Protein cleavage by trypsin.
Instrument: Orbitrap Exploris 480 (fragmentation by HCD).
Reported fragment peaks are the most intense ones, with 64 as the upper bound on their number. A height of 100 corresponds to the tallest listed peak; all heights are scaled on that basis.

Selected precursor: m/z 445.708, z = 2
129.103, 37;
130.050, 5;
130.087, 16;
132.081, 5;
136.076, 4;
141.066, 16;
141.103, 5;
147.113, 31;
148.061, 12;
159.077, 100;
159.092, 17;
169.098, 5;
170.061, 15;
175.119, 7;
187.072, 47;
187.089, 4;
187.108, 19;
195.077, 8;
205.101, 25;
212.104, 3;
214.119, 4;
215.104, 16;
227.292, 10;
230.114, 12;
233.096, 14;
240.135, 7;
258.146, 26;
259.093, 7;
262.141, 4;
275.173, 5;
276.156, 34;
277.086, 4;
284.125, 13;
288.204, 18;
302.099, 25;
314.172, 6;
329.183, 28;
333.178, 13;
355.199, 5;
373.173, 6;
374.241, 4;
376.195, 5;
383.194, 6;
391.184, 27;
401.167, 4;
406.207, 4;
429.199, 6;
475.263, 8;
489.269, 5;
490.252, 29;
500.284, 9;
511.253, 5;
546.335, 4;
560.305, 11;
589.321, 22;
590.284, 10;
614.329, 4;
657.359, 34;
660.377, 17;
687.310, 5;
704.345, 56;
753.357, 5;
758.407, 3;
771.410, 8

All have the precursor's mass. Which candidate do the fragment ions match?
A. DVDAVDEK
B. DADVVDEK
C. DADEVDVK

The peptide is DADVVDEK (B).

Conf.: firm
Peak labels: y1-18 129.103, y1-17 130.087, y1 147.113, a2 159.077, b2 187.072, int(DV-28) 187.108, int(DV) 215.104, y2-18 258.146, y2 276.156, b3 302.099, int(DVV) 314.172, y3-18 373.173, y3 391.184, b4 401.167, int(DVVD) 429.199, y4 490.252, y5 589.321, y6 704.345